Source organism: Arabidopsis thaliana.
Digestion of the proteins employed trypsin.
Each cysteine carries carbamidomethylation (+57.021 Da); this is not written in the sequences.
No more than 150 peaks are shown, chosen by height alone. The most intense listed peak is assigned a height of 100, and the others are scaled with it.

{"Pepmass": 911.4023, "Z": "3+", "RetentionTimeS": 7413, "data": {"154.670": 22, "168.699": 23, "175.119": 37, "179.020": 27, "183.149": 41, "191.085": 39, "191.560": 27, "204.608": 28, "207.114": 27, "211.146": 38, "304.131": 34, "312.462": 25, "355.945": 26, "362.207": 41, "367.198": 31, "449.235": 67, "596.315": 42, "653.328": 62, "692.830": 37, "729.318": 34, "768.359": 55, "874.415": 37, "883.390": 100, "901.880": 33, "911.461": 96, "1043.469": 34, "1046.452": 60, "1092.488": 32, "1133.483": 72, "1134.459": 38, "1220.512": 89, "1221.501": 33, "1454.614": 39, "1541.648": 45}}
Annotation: y3 at 362.21, y4 at 449.24, y5 at 596.32, y6 at 653.33, y7 at 768.36, y8 at 883.39, y9 at 1046.45, y10 at 1133.48, y11 at 1220.51, y13 at 1454.61, y14 at 1541.65, b11 at 1092.49, a2 at 191.09, int. PL-CO at 183.15, int. PL at 211.15
Best match: SMPLSGFGNSNVSSFSSYDDGFSSQK 90%
Formula: C117H170N30O44S | Precursor error: +5.2 ppm | Cleavages seen: 12 of 25 | Termini: one end was not made by the enzyme